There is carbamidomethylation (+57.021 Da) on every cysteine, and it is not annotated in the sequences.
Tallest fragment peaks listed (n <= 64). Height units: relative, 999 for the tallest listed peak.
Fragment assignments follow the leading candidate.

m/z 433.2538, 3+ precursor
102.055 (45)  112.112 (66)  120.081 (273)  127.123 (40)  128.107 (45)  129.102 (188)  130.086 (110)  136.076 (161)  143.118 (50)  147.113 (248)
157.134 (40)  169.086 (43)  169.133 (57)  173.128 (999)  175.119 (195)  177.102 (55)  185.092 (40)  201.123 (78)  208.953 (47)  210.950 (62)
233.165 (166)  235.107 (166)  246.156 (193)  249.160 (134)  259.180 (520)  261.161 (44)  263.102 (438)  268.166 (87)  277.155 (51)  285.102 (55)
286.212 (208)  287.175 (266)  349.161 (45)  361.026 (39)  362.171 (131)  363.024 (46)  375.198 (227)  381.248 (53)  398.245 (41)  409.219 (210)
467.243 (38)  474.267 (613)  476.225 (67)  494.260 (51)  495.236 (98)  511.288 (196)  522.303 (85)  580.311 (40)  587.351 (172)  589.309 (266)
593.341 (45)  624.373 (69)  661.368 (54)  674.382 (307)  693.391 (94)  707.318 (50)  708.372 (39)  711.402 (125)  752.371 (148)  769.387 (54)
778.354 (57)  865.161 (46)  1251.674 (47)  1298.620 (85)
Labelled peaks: 175.119 -> y1, 246.156 -> y2, 268.166 -> int PVA, 375.198 -> y3, 381.248 -> int PVAL, 474.267 -> y4, 494.260 -> b5-NH3, 511.288 -> b5, 587.351 -> y5, 624.373 -> b6, 674.382 -> y6, 693.391 -> b7-H2O, 711.402 -> b7
Proposed peptide: DKPVALSIVQ[Deamidated]AR
P(correct): 99%
PTMs: deamidation on Q10
Elemental formula: C57H100N16O18
Precursor mass error: -0.4 ppm
Bond coverage: 7 of 11
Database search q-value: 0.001
From protein: Photosystem I P700 chlorophyll a apoprotein A2 (psaB, Q3C1H9)
Position in protein: 695-706
Observed mass: 1296.740 Da
Residues whose order the peaks leave open: D1-A5

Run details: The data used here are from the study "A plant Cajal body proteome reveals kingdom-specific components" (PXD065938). Material from Nicotiana benthamiana was analysed. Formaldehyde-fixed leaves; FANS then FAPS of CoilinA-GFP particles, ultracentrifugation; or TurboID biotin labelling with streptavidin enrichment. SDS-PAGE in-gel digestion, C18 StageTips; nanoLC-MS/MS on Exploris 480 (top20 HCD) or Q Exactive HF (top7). Sample conditions: material: leaf nuclear fractions and isolated Cajal bodies; extract: fluorescence-activated sorted nuclei and particles, crosslink reversed; method: label-free, Orbitrap Exploris 480, top20 HCD; pooled peak list. Digestion was done with trypsin. Processing: isotope clusters collapsed and converted to charge 1; other peaks left as measured.